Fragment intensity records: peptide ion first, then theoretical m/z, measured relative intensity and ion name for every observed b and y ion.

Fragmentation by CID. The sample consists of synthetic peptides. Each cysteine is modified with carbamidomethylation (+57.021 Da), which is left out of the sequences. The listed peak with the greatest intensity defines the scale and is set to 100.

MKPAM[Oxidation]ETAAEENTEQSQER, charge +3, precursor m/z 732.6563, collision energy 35
260.1427: 9 = b(2),
304.1616: 14 = y(2),
324.1590: 1 = y(5)^2,
357.1955: 3 = b(3),
388.6803: 5 = y(6)^2,
403.1828: 2 = b(7)^2,
428.2326: 2 = b(4),
432.2201: 16 = y(3),
438.7013: 4 = b(8)^2,
439.2041: 2 = y(7)^2,
474.2199: 2 = b(9)^2,
496.2256: 9 = y(8)^2,
519.2521: 45 = y(4),
538.7412: 13 = b(10)^2,
560.7469: 9 = y(9)^2,
575.2680: 4 = b(5),
603.2625: 28 = b(11)^2,
625.2682: 100 = y(10)^2,
647.3107: 39 = y(5),
660.2839: 33 = b(12)^2,
696.3053: 9 = y(12)^2,
704.3106: 8 = b(6),
710.8078: 40 = b(13)^2,
746.8292: 3 = y(13)^2,
775.3291: 22 = b(14)^2,
776.3533: 47 = y(6),
805.3583: 3 = b(7),
811.3505: 1 = y(14)^2,
839.3584: 30 = b(15)^2,
876.3954: 11 = b(8),
877.4010: 35 = y(7),
882.8744: 13 = b(16)^2,
946.9037: 7 = b(17)^2,
947.4325: 28 = b(9),
968.9131: 10 = y(17)^2,
991.4439: 20 = y(8),
1011.4250: 13 = b(18)^2,
1032.9606: 1 = y(18)^2,
1076.4751: 16 = b(10),
1120.4866: 7 = y(9),
1205.5177: 8 = b(11),
1249.5292: 5 = y(10),
1319.5607: 5 = b(12),
1320.5663: 5 = y(11),
1420.6083: 2 = b(13)

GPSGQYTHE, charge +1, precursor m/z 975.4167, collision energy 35
285.1194: 3 = y(2),
386.1670: 5 = y(3),
427.1936: 2 = b(5),
549.2303: 14 = y(4),
590.2569: 5 = b(6),
691.3046: 12 = b(7),
734.3104: 27 = y(6),
821.3424: 34 = y(7),
828.3635: 100 = b(8),
918.3952: 5 = y(8)

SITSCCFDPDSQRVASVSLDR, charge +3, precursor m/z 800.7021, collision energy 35
302.1711: 3 = b(3),
490.2620: 2 = y(4),
501.7882: 5 = y(9)^2,
549.2337: 1 = b(5),
565.8174: 2 = y(10)^2,
589.3304: 2 = y(5),
609.3335: 9 = y(11)^2,
666.8469: 2 = y(12)^2,
676.3624: 6 = y(6),
709.2643: 3 = b(6),
715.3734: 100 = y(13)^2,
747.3995: 10 = y(7),
772.8868: 34 = y(14)^2,
777.8192: 6 = b(13)^2,
827.3534: 3 = b(14)^2,
846.4680: 36 = y(8),
856.3328: 3 = b(7),
862.8720: 3 = b(15)^2,
906.3880: 1 = b(16)^2,
926.4363: 53 = y(16)^2,
955.9222: 1 = b(17)^2,
971.3597: 16 = b(8),
999.4382: 2 = b(18)^2,
1006.4517: 44 = y(17)^2,
1049.9677: 62 = y(18)^2,
1055.9802: 1 = b(19)^2,
1100.4915: 98 = y(19)^2,
1113.4938: 2 = b(20)^2,
1183.4395: 2 = b(10)

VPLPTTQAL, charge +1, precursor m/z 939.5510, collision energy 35
331.1976: 2 = y(3),
432.2453: 3 = y(4),
508.3130: 3 = b(5),
609.3607: 5 = b(6),
630.3457: 100 = y(6),
737.4192: 21 = b(7),
743.4298: 14 = y(7),
808.4564: 33 = b(8),
840.4825: 12 = y(8)

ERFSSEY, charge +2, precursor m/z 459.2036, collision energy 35
182.0812: 81 = y(1),
260.6294: 2 = b(4)^2,
286.1510: 6 = b(2),
304.1454: 2 = b(5)^2,
311.1237: 6 = y(2),
368.6667: 26 = b(6)^2,
394.6823: 6 = y(6)^2,
398.1558: 7 = y(3),
433.2194: 7 = b(3),
485.1878: 2 = y(4),
520.2514: 6 = b(4),
607.2834: 13 = b(5),
632.2562: 15 = y(5),
736.3260: 100 = b(6)